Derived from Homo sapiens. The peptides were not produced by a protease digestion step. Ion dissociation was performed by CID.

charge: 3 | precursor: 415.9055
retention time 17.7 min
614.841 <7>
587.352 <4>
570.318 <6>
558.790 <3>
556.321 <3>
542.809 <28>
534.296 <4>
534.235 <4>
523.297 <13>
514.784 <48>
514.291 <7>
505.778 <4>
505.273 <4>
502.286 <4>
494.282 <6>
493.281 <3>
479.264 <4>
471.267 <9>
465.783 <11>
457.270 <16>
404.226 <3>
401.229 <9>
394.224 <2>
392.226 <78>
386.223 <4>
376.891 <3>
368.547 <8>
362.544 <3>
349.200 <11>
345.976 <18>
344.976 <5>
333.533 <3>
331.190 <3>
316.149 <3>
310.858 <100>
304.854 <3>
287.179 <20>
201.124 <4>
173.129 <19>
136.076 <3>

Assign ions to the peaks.
310.858 -> y8+++, 514.784 -> y9-NH3++, 173.129 -> a2, 457.270 -> y8-NH3++, 523.297 -> y9++, 465.783 -> y8++, 349.200 -> y9+++, 514.291 -> y9-H2O++, 570.318 -> b10-NH3++, 201.124 -> b2, 505.273 -> y5, 316.149 -> b3, 404.226 -> y4, 331.190 -> y6++

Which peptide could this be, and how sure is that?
{"SIDLRRTRSAA": 0.99}